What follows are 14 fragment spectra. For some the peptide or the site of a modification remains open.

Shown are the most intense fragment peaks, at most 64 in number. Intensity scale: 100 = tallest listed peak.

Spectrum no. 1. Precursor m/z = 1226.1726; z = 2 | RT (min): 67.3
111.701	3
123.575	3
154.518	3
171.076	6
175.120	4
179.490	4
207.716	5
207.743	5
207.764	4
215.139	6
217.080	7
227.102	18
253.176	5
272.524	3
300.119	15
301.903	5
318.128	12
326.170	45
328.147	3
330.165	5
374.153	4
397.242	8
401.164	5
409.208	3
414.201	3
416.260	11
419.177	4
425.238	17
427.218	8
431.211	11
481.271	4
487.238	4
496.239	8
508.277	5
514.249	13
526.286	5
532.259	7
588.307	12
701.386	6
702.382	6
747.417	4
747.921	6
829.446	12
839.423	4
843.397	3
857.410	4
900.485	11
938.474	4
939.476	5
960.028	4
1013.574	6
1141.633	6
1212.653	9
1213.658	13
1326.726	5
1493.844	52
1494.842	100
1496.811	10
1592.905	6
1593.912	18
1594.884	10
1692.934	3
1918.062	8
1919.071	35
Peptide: TSELTPEVVPALAQLAGAIGDQIR with an M+2 precursor
Confidence in the match: 0.75
Other possibilities: TSELTPEVVPALAQ(+0.98)LAGAIGDQIR with an M+1 precursor, probability 0.20
Measured neutral mass: 2450.331 Da (M+2 peak)
What each peak is, taking the likeliest candidate: 171.076 b2-H2O | 175.120 y1 | 300.119 b3-H2O | 318.128 b3 | 326.170 PEV internal | 328.147 TPE internal | 330.165 SEL internal | 416.260 y3 | 425.238 PEVV internal | 427.218 TPEV internal | 431.211 b4 | 481.271 PALAQ internal | 514.249 b5-H2O | 532.259 b5 | 588.307 y5 | 701.386 y6 | 747.417 y15²⁺ | 747.921 y15²⁺+i | 829.446 y8 | 839.423 b8-H2O | 857.410 b8 | 900.485 y9 | 938.474 b9-H2O | 939.476 b9-H2O+i | 1013.574 y10 | 1141.633 y11 | 1212.653 y12 | 1213.658 y12+i | 1493.844 y15 | 1494.842 y15+i | 1592.905 y16 | 1593.912 y16+i | 1918.062 y19 | 1919.071 b20

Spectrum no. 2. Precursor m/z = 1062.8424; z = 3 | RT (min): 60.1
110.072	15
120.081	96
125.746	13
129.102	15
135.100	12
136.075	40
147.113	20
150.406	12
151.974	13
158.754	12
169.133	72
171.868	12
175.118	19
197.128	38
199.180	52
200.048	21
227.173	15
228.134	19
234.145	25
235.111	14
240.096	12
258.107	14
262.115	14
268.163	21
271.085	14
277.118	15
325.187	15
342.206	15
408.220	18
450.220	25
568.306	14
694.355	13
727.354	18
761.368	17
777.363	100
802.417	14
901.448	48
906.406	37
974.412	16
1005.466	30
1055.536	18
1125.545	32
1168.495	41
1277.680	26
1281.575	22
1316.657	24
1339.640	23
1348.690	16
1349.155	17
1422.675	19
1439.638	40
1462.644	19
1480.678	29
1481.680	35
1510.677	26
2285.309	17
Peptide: not identified
Measured neutral mass: 3185.505 Da

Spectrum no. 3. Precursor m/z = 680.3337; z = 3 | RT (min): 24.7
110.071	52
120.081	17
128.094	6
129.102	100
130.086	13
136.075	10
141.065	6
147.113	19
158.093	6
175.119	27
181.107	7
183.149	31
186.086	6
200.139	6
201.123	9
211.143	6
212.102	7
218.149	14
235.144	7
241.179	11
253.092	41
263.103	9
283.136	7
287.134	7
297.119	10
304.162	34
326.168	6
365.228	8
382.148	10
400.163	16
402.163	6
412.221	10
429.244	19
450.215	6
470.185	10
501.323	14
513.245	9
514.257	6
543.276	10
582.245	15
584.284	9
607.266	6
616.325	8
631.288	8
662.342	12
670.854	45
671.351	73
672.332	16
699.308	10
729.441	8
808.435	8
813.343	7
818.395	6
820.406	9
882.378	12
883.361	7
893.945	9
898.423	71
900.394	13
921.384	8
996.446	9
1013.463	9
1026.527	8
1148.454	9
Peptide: HDFIAN(+0.98)GGSLKPEENPNAK
Confidence in the match: 0.99
Other possibilities: none in contention
Calculated mass: 2037.9756 Da
Matched intensity: 70%
Measured neutral mass: 2037.979 Da
Order taken from the database: H1-D2, P12-E13, E14-N15, P16-N17
What each peak is: 110.071 imm H | 120.081 imm F | 129.102 y1-H2O | 130.086 y1-NH3 | 147.113 y1 | 158.093 NA-CO internal | 186.086 NA internal | 200.139 y2-H2O | 201.123 y2-NH3 | 212.102 NP internal | 218.149 y2 | 253.092 b2 | 263.103 DF internal | 382.148 b3-H2O | 400.163 b3 | 412.221 y4-NH3 | 429.244 y4 | 470.185 PEEN internal | 513.245 b4 | 584.284 b5 | 662.342 y13-NH3²⁺ | 670.854 y13²⁺ | 671.351 y13²⁺+i | 672.332 y6 | 699.308 b6 | 813.343 b8 | 820.406 y16²⁺ | 882.378 b9-H2O | 883.361 b9-NH3 | 893.945 y17²⁺ | 898.423 y8 | 900.394 b9 | 996.446 b10-NH3 | 1013.463 b10 | 1026.527 y9

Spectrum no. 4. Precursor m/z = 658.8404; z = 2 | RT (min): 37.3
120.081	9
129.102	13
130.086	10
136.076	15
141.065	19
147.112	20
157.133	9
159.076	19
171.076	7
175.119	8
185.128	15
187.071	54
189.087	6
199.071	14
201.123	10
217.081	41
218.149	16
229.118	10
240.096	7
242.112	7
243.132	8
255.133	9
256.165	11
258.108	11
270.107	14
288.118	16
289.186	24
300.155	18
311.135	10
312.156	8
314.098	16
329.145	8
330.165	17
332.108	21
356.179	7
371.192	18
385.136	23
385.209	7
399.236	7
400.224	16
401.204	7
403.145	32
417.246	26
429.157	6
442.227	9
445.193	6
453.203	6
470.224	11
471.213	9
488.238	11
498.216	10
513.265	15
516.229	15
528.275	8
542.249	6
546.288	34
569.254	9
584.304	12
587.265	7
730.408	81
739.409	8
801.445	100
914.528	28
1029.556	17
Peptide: ADTDLAALEQAAK
Confidence in the match: 0.99
Other possibilities: none in contention
Calculated mass: 1315.6620 Da
Matched intensity: 84%
Measured neutral mass: 1315.666 Da
Cleavage: one end was not made by the enzyme
Order taken from the database: A1-D2, A7-L8
What each peak is: 129.102 y1-H2O | 130.086 y1-NH3 | 147.112 y1 | 157.133 LA-CO internal | 159.076 a2 | 185.128 LA internal | 187.071 b2 | 189.087 DT-CO internal | 199.071 DT-H2O internal | 201.123 y2-NH3 | 217.081 DT internal | 218.149 y2 | 229.118 DL internal | 240.096 EQ-H2O internal | 243.132 LE internal | 256.165 LAA internal | 258.108 EQ internal | 270.107 b3-H2O | 288.118 b3 | 289.186 y3 | 300.155 DLA internal | 311.135 EQA-H2O internal | 312.156 TDL-H2O internal | 314.098 DTD-H2O internal | 329.145 EQA internal | 330.165 TDL internal | 332.108 DTD internal | 371.192 LEQ internal | 385.136 b4-H2O | 385.209 AALE internal | 399.236 y4-H2O | 401.204 TDLA internal | 403.145 b4 | 417.246 y4 | 442.227 ALEQ internal | 445.193 DTDL internal | 488.238 a5 | 498.216 b5-H2O | 516.229 b5 | 528.275 y5-H2O | 546.288 y5 | 569.254 b6-H2O | 587.265 b6 | 730.408 y7 | 801.445 y8 | 914.528 y9 | 1029.556 y10

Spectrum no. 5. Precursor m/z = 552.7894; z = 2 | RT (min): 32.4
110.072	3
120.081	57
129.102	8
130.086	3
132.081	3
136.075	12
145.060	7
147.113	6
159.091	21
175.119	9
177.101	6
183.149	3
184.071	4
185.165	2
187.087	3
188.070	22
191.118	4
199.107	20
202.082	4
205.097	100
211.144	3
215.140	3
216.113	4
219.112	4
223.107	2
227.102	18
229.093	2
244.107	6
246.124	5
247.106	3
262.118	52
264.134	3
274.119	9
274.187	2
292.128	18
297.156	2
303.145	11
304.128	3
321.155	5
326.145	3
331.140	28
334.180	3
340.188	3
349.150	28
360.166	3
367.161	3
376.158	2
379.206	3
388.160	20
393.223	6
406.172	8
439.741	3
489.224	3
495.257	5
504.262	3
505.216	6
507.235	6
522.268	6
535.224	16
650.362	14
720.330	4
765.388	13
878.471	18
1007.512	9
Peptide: PELDKEFAR
Confidence in the match: 0.99
Other possibilities: none in contention
Calculated mass: 1103.5611 Da
Matched intensity: 27%
Measured neutral mass: 1103.564 Da
Cleavage: one end was not made by the enzyme
Order taken from the database: F7-A8
What each peak is: 120.081 imm F | 175.119 y1 | 199.107 a2 | 227.102 b2 | 340.188 b3 | 393.223 y3 | 439.741 y7²⁺ | 495.257 y8-H2O²⁺ | 504.262 y8²⁺ | 522.268 y4 | 650.362 y5 | 765.388 y6 | 878.471 y7 | 1007.512 y8

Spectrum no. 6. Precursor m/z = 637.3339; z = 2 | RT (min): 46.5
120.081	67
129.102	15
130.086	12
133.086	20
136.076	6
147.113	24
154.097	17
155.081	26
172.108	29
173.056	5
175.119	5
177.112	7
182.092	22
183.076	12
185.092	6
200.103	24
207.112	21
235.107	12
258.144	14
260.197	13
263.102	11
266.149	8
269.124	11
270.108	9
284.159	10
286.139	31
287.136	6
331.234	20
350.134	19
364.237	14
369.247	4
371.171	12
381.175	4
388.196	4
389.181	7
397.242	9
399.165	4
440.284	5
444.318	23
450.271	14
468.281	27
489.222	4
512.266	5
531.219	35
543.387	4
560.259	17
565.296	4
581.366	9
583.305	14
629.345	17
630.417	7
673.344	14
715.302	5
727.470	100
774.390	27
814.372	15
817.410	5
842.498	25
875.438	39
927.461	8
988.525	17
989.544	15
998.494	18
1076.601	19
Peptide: N(+0.98)GLLTTIAC(+57.02)GPR
Confidence in the match: 0.98
Other possibilities: none in contention
Calculated mass: 1272.6496 Da
Matched intensity: 19%
Measured neutral mass: 1272.653 Da
Order taken from the database: N1-G2, C9-P11
What each peak is: 173.056 b2 | 175.119 y1 | 258.144 a3 | 286.139 b3 | 489.222 y4 | 560.259 y5 | 583.305 b6-H2O | 673.344 y6 | 774.390 y7 | 875.438 y8 | 927.461 b9-H2O | 988.525 y9

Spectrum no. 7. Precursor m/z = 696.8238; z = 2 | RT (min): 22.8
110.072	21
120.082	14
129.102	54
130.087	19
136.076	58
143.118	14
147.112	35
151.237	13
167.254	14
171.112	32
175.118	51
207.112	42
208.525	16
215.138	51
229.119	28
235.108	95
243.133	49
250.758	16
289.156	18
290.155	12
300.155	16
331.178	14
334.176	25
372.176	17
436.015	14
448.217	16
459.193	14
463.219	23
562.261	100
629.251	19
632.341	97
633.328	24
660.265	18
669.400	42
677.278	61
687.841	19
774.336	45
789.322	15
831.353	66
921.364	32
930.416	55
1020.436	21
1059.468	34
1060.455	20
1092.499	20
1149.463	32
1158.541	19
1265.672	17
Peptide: YAVEVGPN(+0.98)GQSDR
Confidence in the match: 0.98
Other possibilities: none in contention
Calculated mass: 1391.6317 Da
Matched intensity: 51%
Measured neutral mass: 1391.633 Da
Order taken from the database: Y1-A2, G9-D12
What each peak is: 136.076 imm Y | 143.118 AV-CO internal | 171.112 AV internal | 175.118 y1 | 207.112 a2 | 229.119 VE internal | 235.108 b2 | 300.155 AVE internal | 334.176 b3 | 463.219 b4 | 562.261 y5 | 660.265 y6-NH3 | 677.278 y6 | 774.336 y7 | 831.353 y8 | 930.416 y9 | 1059.468 y10 | 1158.541 y11

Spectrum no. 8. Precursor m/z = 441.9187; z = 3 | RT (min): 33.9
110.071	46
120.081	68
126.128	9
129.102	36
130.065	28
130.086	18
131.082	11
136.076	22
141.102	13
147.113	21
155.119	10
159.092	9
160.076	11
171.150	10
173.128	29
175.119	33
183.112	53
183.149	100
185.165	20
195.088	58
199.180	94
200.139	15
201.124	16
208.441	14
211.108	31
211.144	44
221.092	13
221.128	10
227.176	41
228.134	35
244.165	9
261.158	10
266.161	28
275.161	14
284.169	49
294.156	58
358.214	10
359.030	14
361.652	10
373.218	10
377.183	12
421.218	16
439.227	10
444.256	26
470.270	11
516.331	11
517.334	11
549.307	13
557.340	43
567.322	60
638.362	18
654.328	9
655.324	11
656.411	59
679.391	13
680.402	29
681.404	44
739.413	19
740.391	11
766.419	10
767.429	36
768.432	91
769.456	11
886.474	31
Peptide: LNPIFTAPSVHK
Confidence in the match: 0.99
Other possibilities: none in contention
Calculated mass: 1322.7347 Da
Matched intensity: 32%
Measured neutral mass: 1322.734 Da
Cleavage: one end was not made by the enzyme
Order taken from the database: L1-N2, P3-I4, S9-V10
What each peak is: 110.071 imm H | 120.081 imm F | 129.102 y1-H2O | 130.086 y1-NH3 | 147.113 y1 | 200.139 a2 | 211.108 b2-NH3 | 228.134 b2 | 266.161 y2-H2O | 275.161 y5-H2O²⁺ | 284.169 y2 | 358.214 PIF internal | 421.218 PSVH internal | 470.270 y4 | 549.307 y5-H2O | 567.322 y5 | 638.362 y6 | 739.413 y7 | 740.391 b7-NH3 | 886.474 y8

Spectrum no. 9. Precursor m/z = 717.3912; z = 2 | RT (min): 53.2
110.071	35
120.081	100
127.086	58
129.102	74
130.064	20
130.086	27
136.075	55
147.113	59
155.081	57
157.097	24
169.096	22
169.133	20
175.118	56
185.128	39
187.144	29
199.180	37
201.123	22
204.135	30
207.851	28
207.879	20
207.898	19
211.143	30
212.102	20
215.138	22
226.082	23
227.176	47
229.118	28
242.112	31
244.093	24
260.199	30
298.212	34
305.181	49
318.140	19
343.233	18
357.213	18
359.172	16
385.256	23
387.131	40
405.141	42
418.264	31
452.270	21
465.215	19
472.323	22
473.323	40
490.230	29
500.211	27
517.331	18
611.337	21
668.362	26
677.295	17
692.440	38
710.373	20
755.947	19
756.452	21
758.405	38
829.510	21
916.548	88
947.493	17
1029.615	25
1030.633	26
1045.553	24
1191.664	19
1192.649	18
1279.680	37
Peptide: GPSM(+31.99)ISLAQVLTGK
Confidence in the match: 0.90
Other possibilities: none in contention
Calculated mass: 1432.7596 Da
Matched intensity: 36%
Measured neutral mass: 1432.768 Da
Order taken from the database: G1-P2, L7-Q9
What each peak is: 127.086 a2 | 129.102 y1-H2O | 130.086 y1-NH3 | 147.113 y1 | 155.081 b2 | 204.135 y2 | 242.112 b3 | 305.181 y3 | 387.131 b4-H2O | 405.141 b4 | 418.264 y4 | 500.211 b5-H2O | 517.331 y5 | 829.510 y8 | 916.548 y9 | 1029.615 y10 | 1192.649 y11 | 1279.680 y12

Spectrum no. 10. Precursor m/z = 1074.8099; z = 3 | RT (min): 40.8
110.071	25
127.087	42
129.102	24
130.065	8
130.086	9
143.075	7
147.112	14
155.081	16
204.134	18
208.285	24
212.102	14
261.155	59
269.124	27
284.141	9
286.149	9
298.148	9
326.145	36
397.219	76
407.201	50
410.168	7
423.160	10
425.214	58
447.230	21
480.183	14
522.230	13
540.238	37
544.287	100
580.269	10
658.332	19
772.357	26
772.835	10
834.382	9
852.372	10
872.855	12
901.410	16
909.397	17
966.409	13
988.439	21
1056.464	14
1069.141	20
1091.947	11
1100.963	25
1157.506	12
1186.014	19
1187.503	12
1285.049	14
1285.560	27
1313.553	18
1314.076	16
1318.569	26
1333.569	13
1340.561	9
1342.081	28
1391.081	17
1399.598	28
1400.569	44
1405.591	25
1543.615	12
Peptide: GPGGGVN(+0.98)GGPTGLGGGVDASDHSGWSSENNPWGGK
Confidence in the match: 0.98
Other possibilities: none in contention
Calculated mass: 3221.4035 Da
Matched intensity: 82%
Measured neutral mass: 3221.408 Da
Order taken from the database: G1-P2, P10-T11, G14-A19, S20-H22, G24-S26
What each peak is: 110.071 imm H | 127.087 a2 | 129.102 y1-H2O | 130.086 y1-NH3 | 147.112 y1 | 155.081 b2 | 204.134 y2 | 212.102 b3 | 261.155 y3 | 269.124 b4 | 298.148 a5 | 326.145 b5 | 397.219 a6 | 407.201 b6-H2O | 425.214 b6 | 447.230 y4 | 522.230 b7-H2O | 540.238 b7 | 544.287 y5 | 658.332 y6 | 772.357 y7 | 834.382 b11-H2O | 852.372 b11 | 872.855 y16²⁺ | 901.410 y8 | 909.397 b12 | 988.439 y9 | 1069.141 parent-NH3³⁺ | 1091.947 y22-H2O²⁺ | 1100.963 y22²⁺ | 1157.506 y23²⁺ | 1186.014 y24²⁺ | 1285.049 y26²⁺ | 1285.560 y26²⁺+i | 1313.553 y27²⁺ | 1318.569 y12 | 1333.569 y28-NH3²⁺ | 1342.081 y28²⁺ | 1391.081 y29-NH3²⁺ | 1399.598 y29²⁺ | 1405.591 y13

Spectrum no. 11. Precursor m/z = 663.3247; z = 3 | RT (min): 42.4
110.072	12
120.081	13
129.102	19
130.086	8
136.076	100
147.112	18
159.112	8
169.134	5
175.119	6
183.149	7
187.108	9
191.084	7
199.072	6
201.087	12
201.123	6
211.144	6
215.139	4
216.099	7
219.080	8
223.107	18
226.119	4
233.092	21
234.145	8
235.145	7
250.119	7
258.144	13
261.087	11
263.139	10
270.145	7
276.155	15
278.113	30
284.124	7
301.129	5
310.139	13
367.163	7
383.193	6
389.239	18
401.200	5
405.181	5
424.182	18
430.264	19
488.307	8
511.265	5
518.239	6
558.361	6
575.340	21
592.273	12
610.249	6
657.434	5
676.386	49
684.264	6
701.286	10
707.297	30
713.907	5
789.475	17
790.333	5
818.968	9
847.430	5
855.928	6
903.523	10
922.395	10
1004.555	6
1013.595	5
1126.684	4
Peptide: YNPPN(+0.98)GGPADTNLTSVIEK
Confidence in the match: 0.90
Other possibilities: none in contention
Calculated mass: 1986.9535 Da
Matched intensity: 58%
Measured neutral mass: 1986.952 Da
Order taken from the database: Y1-N2, P3-G7, P8-D10, T11-N12
What each peak is: 129.102 y1-H2O | 130.086 y1-NH3 | 136.076 imm Y | 147.112 y1 | 159.112 SV-CO internal | 187.108 SV internal | 215.139 LT internal | 216.099 TN internal | 226.119 GPA internal | 250.119 a2 | 258.144 y2-H2O | 261.087 b2-NH3 | 276.155 y2 | 278.113 b2 | 284.124 PAD internal | 310.139 PPN(+0.98) internal | 367.163 PPN(+0.98)G internal | 389.239 y3 | 424.182 NPPN(+0.98) internal | 488.307 y4 | 575.340 y5 | 676.386 y6 | 684.264 b7-NH3 | 701.286 b7 | 789.475 y7 | 855.928 y17²⁺ | 1004.555 y9

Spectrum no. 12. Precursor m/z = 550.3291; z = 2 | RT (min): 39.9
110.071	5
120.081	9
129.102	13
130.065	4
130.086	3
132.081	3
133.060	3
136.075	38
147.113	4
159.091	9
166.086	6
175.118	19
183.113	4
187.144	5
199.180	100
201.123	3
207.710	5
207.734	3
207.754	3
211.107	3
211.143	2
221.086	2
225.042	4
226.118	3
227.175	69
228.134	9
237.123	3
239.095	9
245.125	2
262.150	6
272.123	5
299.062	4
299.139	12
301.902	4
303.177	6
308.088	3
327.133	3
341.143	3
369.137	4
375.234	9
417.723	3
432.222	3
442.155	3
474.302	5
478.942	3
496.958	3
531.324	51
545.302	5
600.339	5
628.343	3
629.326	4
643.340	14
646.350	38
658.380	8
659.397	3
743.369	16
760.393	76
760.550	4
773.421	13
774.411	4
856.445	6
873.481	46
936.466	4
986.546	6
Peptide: LLINN(+0.98)GVISR
Confidence in the match: 0.99
Other possibilities: none in contention
Calculated mass: 1098.6397 Da
Matched intensity: 65%
Measured neutral mass: 1098.644 Da
Order taken from the database: none
What each peak is: 175.118 y1 | 183.113 IS-H2O internal | 199.180 a2 | 201.123 IS internal | 227.175 b2 | 228.134 IN internal | 245.125 y2-NH3 | 262.150 y2 | 272.123 N(+0.98)GV internal | 375.234 y3 | 474.302 y4 | 531.324 y5 | 628.343 y6-H2O | 629.326 y6-NH3 | 646.350 y6 | 743.369 y7-NH3 | 760.393 y7 | 856.445 y8-NH3 | 873.481 y8

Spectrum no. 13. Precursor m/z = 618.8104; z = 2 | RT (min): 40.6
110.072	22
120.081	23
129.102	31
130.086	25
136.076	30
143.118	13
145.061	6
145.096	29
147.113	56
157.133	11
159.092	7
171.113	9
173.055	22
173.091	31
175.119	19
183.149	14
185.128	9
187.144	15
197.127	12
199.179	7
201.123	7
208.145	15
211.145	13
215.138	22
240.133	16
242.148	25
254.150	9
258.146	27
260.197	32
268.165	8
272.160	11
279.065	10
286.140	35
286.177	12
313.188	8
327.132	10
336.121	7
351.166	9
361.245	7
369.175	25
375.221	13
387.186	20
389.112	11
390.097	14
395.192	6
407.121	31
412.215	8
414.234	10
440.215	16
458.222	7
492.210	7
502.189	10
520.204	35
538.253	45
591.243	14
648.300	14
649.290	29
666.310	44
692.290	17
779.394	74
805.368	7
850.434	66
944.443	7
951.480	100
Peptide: DGITALQM(+31.99)DIK
Confidence in the match: 0.90
Other possibilities: none in contention
Calculated mass: 1235.6068 Da
Matched intensity: 76%
Measured neutral mass: 1235.606 Da
Order taken from the database: D1-G2
What each peak is: 129.102 y1-H2O | 130.086 y1-NH3 | 143.118 GI-CO internal | 145.061 a2 | 145.096 TA-CO internal | 147.113 y1 | 157.133 AL-CO internal | 171.113 GI internal | 173.055 b2 | 173.091 TA internal | 185.128 AL internal | 187.144 IT-CO internal | 197.127 IT-H2O internal | 215.138 IT internal | 242.148 LQ internal | 254.150 GIT-H2O internal | 258.146 a3 | 260.197 y2 | 268.165 ITA-H2O internal | 272.160 GIT internal | 279.065 M(+31.99)D internal | 286.140 b3 | 286.177 ITA internal | 313.188 ALQ internal | 369.175 b4-H2O | 375.221 y3 | 387.186 b4 | 407.121 QM(+31.99)D internal | 414.234 TALQ internal | 440.215 b5-H2O | 458.222 b5 | 520.204 LQM(+31.99)D internal | 538.253 y4 | 648.300 y5-H2O | 649.290 y5-NH3 | 666.310 y5 | 779.394 y6 | 850.434 y7 | 951.480 y8

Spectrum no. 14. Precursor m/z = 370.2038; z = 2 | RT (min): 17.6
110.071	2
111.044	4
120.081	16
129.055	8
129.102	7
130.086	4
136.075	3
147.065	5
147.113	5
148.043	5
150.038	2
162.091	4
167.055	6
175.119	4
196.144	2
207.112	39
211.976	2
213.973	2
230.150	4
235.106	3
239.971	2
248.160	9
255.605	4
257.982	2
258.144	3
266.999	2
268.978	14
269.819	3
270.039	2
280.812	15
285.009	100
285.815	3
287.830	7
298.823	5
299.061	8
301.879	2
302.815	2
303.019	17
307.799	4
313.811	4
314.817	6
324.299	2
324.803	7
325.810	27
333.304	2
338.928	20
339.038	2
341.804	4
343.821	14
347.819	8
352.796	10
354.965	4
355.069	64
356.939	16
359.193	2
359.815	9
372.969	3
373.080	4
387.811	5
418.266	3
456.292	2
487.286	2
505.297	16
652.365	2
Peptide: SFSGLTK
Confidence in the match: 0.80
Other possibilities: anything else, probability 0.20
Measured neutral mass: 738.393 Da
What each peak is: 120.081 imm F | 129.102 y1-H2O | 130.086 y1-NH3 | 147.113 y1 | 207.112 a2 | 230.150 y2-H2O | 235.106 b2 | 248.160 y2 | 418.266 y4 | 487.286 y5-H2O | 505.297 y5 | 652.365 y6

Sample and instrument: The digest was prepared with trypsin. Instrument used: Q Exactive. Fragmentation used: HCD.